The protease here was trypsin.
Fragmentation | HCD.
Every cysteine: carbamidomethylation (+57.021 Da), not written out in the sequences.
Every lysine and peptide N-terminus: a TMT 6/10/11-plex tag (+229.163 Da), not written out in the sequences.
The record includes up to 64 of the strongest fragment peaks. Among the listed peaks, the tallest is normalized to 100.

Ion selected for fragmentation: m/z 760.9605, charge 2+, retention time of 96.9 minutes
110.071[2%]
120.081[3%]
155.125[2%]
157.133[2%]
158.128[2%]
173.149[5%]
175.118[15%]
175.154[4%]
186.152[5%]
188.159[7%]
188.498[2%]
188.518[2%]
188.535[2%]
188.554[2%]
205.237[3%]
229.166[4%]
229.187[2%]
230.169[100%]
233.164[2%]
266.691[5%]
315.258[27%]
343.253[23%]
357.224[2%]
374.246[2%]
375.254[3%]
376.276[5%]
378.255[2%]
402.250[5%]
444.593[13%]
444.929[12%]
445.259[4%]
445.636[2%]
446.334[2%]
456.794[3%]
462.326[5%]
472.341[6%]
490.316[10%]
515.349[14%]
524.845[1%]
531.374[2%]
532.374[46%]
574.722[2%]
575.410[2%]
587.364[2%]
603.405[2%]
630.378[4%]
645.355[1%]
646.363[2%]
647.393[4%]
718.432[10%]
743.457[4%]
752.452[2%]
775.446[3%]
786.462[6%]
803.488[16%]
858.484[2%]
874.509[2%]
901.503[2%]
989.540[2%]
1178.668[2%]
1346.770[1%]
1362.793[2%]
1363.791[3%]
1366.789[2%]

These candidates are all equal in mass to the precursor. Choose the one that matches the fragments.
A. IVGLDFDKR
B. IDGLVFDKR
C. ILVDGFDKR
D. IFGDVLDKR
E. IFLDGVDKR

E. In terms of matched b and y ions, the counts are 8 for A, 8 for B, 8 for C, 9 for D and 13 for E.

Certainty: almost certain, 99%
Fragment assignments: 175.118 is y(1); 532.374 is y(2); 647.393 is y(3); 803.488 is y(5); 402.250 is y(5)++; 1178.668 is y(8); 343.253 is b(1); 490.316 is b(2); 603.405 is b(3); 718.432 is b(4); 775.446 is b(5); 874.509 is b(6); 989.540 is b(7); 515.349 is y(2)-NH3; 630.378 is y(3)-NH3; 786.462 is y(5)-NH3; 901.503 is y(6)-NH3; 315.258 is a(1); 462.326 is a(2); 575.410 is a(3); 752.452 is precursor-NH3++; 120.081 is immonium F; 230.169 is intact tag